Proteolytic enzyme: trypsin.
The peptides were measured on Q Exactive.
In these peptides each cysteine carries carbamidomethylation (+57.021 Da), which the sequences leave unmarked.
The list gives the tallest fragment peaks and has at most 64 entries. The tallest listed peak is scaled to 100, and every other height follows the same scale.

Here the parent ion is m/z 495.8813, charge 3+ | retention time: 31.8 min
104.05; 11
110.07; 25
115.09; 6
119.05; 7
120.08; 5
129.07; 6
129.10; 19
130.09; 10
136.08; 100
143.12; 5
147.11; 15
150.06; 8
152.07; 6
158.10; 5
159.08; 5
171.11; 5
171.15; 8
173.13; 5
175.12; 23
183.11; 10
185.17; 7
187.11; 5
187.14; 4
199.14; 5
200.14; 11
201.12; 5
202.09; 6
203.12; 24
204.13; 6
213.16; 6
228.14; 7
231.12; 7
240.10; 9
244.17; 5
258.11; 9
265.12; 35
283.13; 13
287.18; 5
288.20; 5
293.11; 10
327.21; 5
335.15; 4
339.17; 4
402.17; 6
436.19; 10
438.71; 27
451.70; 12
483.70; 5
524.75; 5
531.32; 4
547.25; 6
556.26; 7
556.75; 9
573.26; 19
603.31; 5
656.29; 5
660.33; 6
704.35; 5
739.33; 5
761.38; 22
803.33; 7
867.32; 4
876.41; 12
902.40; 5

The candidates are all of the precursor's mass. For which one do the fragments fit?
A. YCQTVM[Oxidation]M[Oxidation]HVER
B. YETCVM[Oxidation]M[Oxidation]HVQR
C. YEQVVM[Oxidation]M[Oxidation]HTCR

(C)
Looking at matched b and y ions, we get 1 for A, 2 for B and 7 for C.

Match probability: 99%
Interpreted peaks: 104.05 (M immonium), 110.07 (H immonium), 136.08 (Y immonium), 175.12 (y1+), 265.12 (a2+), 293.11 (b2+), 335.15 (y2+), 436.19 (y3+), 451.70 (y7-CH4SO++), 483.70 (y7++), 573.26 (y4+), 656.29 (y5-CH4SO+), 803.33 (y6-CH4SO+), 867.32 (y6+), 902.40 (y7-CH4SO+)